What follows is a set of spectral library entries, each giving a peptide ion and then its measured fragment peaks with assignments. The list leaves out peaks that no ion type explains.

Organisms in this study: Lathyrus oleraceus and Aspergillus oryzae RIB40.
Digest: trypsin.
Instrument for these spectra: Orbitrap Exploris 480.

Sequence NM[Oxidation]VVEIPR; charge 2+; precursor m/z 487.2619
175.119: 46 y1; 198.087: 25 b2-CH4SO; 262.085: 43 b2; 272.173: 21 y2; 514.300: 55 y4; 613.365: 100 y5
712.438: 85 y6
Chance of being right: 99%